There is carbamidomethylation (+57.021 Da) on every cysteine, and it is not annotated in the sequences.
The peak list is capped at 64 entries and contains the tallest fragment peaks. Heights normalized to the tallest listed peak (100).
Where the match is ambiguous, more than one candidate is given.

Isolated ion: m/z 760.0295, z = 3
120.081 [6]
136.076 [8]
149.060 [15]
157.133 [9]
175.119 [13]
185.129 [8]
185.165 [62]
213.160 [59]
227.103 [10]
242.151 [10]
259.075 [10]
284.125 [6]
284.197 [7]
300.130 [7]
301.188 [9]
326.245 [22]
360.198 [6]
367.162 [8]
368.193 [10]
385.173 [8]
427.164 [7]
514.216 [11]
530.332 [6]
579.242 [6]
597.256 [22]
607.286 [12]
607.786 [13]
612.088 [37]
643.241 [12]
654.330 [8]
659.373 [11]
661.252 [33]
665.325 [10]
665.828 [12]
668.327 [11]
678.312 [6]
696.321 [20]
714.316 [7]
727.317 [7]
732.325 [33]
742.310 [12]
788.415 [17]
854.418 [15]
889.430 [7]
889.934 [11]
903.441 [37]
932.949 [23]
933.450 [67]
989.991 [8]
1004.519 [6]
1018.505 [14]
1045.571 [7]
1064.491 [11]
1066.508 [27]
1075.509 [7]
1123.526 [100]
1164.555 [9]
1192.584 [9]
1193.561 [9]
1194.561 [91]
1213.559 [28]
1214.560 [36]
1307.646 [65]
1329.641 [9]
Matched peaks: none
Best hit: unidentified

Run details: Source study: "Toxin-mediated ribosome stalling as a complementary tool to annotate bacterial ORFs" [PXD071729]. Sample organism: Mycobacterium tuberculosis H37Rv. enzyme=trypsin. Instrument: Orbitrap Eclipse.